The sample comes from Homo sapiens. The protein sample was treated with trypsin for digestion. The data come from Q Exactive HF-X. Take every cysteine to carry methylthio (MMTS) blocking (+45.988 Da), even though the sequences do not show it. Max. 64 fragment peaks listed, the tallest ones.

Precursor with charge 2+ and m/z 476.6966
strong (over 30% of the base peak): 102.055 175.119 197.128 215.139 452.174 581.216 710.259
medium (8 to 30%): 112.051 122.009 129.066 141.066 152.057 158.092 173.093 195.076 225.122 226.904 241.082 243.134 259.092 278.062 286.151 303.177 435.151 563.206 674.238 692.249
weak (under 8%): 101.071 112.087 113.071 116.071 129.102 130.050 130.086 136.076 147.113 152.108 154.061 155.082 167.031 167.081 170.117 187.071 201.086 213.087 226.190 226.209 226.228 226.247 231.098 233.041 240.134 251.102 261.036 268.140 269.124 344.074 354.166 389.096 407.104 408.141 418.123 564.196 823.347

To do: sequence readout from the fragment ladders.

Precursor (2+) at m/z 476.6966: neutral mass 951.379 Da.

Take water plus a proton (19.018) as the start and read the y series from the C-terminus:
y1 175.119: +156.101 = R
y2 303.177: +128.058 = Q
y3 452.174: +148.997 = C(+45.99)
y4 581.216: +129.042 = E
y5 710.259: +129.043 = E
y6 823.347: +113.088 = L/I
From the final y ion to the whole peptide (MH+): 129.04 = E

Matched peptide: ELEECQR. Calculated mass: 951.379 Da. The ladders do not distinguish L from I.

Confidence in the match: confident, 99%
Fragment ions: [(101.071, "immonium Q"), (102.055, "a(1)+"), (112.087, "immonium R-NH3"), (158.092, "y(1)-NH3+"), (175.119, "y(1)+"), (215.139, "a(2)+"), (225.122, "b(2)-H2O+"), (231.098, "int EE-CO"), (241.082, "int EE-H2O"), (243.134, "b(2)+"), (259.092, "int EE"), (278.062, "int CQ"), (286.151, "y(2)-NH3+"), (303.177, "y(2)+"), (354.166, "b(3)-H2O+"), (389.096, "int ECQ-H2O"), (407.104, "int ECQ"), (435.151, "y(3)-NH3+"), (452.174, "y(3)+"), (563.206, "y(4)-H2O+"), (581.216, "y(4)+"), (692.249, "y(5)-H2O+"), (710.259, "y(5)+"), (823.347, "y(6)+")]